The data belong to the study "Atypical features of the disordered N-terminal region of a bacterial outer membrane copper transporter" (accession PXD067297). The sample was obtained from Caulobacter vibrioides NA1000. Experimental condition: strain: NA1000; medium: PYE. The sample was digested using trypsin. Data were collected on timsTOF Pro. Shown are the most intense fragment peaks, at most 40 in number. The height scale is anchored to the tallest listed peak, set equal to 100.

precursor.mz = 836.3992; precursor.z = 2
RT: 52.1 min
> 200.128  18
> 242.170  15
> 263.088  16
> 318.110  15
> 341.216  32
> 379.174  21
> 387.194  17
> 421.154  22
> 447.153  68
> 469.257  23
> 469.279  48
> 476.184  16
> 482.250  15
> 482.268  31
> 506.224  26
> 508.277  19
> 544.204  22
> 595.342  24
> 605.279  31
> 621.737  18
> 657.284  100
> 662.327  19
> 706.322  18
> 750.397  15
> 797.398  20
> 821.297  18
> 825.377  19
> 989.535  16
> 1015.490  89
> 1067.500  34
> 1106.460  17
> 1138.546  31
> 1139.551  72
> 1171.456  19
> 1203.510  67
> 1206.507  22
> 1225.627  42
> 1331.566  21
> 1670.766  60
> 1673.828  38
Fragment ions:
318.11  b3
421.15  y4
447.15  b4
508.28  internal-PLPAE
544.20  b5
595.34  internal-PAEIAL
605.28  y6
657.28  b6
825.38  b8
1015.49  y10
1067.50  b10
1138.55  b11
1225.63  y12
Likeliest peptide: DAMEPLPAEIALSDAE, 90%
Modified residues: none
Elemental formula: C71H114N16O28S
Intensity explained: 42%
Bond coverage: 8 of 15
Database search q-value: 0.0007
From protein: DNA-directed RNA polymerase subunit beta' (rpoC, Q9AAU1)
Residues: 1381-1396
Organism: Caulobacter vibrioides
Neutral mass: 1670.784 Da
Termini: one end was not made by the enzyme
Order taken from the database: D1-M3, P7-A8, E9-I10, S13-E16